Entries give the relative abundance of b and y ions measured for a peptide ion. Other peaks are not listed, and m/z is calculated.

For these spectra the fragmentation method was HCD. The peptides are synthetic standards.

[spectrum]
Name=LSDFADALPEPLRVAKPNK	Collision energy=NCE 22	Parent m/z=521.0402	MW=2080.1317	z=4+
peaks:
#1 147.113 = 0.008 (y1)
#2 201.123 = 0.041 (b2)
#3 416.919 = 0.259 (y11+++)
#4 454.614 = 0.021 (y12+++)
#5 511.827 = 0.062 (y9++)
#6 576.348 = 0.010 (y10++)
#7 589.337 = 0.014 (y16+++)
#8 624.875 = 1.000 (y11++)
#9 627.679 = 0.038 (y17+++)
#10 649.283 = 0.039 (b6)
#11 656.690 = 0.043 (y18+++)
#12 681.417 = 0.043 (y12++)
#13 716.935 = 0.024 (y13++)
#14 720.320 = 0.235 (b7)
#15 774.449 = 0.024 (y14++)
#16 809.967 = 0.014 (y15++)
#17 833.404 = 0.025 (b8)

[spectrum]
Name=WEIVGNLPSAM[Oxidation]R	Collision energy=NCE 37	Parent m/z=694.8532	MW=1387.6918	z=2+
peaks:
#1 175.119 = 0.084 (y1)
#2 316.129 = 1.000 (b2)
#3 322.154 = 0.009 (y2)
#4 393.191 = 0.009 (y3)
#5 429.213 = 0.136 (b3)
#6 480.223 = 0.014 (y4)
#7 528.282 = 0.008 (b4)
#8 577.276 = 0.275 (y5)
#9 585.303 = 0.006 (b5)
#10 690.360 = 0.053 (y6)
#11 699.346 = 0.006 (b6)
#12 804.403 = 0.040 (y7)
#13 812.430 = 0.007 (b7)
#14 861.425 = 0.208 (y8)
#15 960.493 = 0.123 (y9)
#16 1073.577 = 0.059 (y10)
#17 1202.620 = 0.018 (y11)

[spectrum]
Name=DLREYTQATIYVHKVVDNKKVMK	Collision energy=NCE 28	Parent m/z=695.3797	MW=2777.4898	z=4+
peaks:
#1 147.113 = 0.421 (y1)
#2 229.118 = 0.099 (b2)
#3 278.153 = 0.083 (y2)
#4 374.231 = 0.199 (y6++)
#5 377.222 = 0.095 (y3)
#6 389.690 = 0.169 (b6++)
#7 453.719 = 0.200 (b7++)
#8 489.238 = 0.338 (b8++)
#9 505.317 = 0.074 (y4)
#10 529.973 = 0.110 (y13+++)
#11 539.762 = 0.239 (b9++)
#12 601.350 = 0.112 (y15+++)
#13 625.029 = 0.114 (y16+++)
#14 663.390 = 0.452 (y11++)
#15 677.325 = 0.415 (b5)
#16 712.924 = 0.307 (y12++)
#17 778.373 = 0.481 (b6)
#18 794.456 = 1.000 (y13++)
#19 834.455 = 0.101 (b21+++)
#20 901.521 = 0.525 (y15++)
#21 906.432 = 0.416 (b7)
#22 937.040 = 0.345 (y16++)
#23 977.469 = 0.254 (b8)

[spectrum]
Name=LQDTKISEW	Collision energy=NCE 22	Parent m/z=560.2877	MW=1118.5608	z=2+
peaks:
#1 205.097 = 0.281 (y1)
#2 242.150 = 0.530 (b2)
#3 334.140 = 0.031 (y2)
#4 357.177 = 0.073 (b3)
#5 421.172 = 0.031 (y3)
#6 458.243 = 0.057 (b8++)
#7 503.746 = 0.176 (y8++)
#8 534.256 = 0.039 (y4)
#9 586.320 = 0.031 (b5)
#10 662.351 = 0.040 (y5)
#11 699.404 = 0.071 (b6)
#12 763.398 = 0.118 (y6)
#13 786.436 = 0.052 (b7)
#14 878.425 = 1.000 (y7)
#15 915.478 = 0.302 (b8)
#16 1006.484 = 0.076 (y8)

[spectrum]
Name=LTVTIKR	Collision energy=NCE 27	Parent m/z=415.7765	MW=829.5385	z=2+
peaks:
#1 175.119 = 0.125 (y1)
#2 215.139 = 0.302 (b2)
#3 259.176 = 0.071 (y4++)
#4 303.214 = 0.061 (y2)
#5 308.711 = 0.411 (y5++)
#6 314.207 = 0.004 (b3)
#7 359.235 = 0.417 (y6++)
#8 415.255 = 0.032 (b4)
#9 517.346 = 0.763 (y4)
#10 528.339 = 0.004 (b5)
#11 616.414 = 1.000 (y5)
#12 717.462 = 0.468 (y6)

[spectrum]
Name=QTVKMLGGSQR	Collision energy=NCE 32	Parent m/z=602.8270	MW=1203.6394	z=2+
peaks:
#1 175.119 = 0.242 (y1)
#2 230.114 = 0.195 (b2)
#3 303.178 = 0.030 (y2)
#4 329.182 = 0.061 (b3)
#5 390.210 = 0.029 (y3)
#6 438.740 = 0.234 (y8++)
#7 447.231 = 0.088 (y4)
#8 488.274 = 0.089 (y9++)
#9 504.252 = 0.775 (y5)
#10 538.798 = 0.089 (y10++)
#11 588.317 = 0.033 (b5)
#12 617.337 = 0.799 (y6)
#13 748.377 = 1.000 (y7)
#14 876.472 = 0.666 (y8)
#15 975.540 = 0.298 (y9)
#16 1030.535 = 0.027 (b10)
#17 1076.588 = 0.035 (y10)

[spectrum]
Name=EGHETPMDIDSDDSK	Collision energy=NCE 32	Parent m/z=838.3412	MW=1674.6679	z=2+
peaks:
#1 147.113 = 0.071 (y1)
#2 234.145 = 0.310 (y2)
#3 324.130 = 0.489 (b3)
#4 349.172 = 0.113 (y3)
#5 453.173 = 0.393 (b4)
#6 464.199 = 0.070 (y4)
#7 551.231 = 0.297 (y5)
#8 554.221 = 0.411 (b5)
#9 666.258 = 0.201 (y6)
#10 745.309 = 0.193 (y13++)
#11 773.820 = 0.033 (y14++)
#12 779.342 = 0.189 (y7)
#13 894.369 = 0.141 (y8)
#14 897.341 = 0.074 (b8)
#15 1010.425 = 0.066 (b9)
#16 1025.409 = 0.066 (y9)
#17 1122.462 = 1.000 (y10)
#18 1125.452 = 0.037 (b10)
#19 1223.510 = 0.380 (y11)
#20 1352.552 = 0.102 (y12)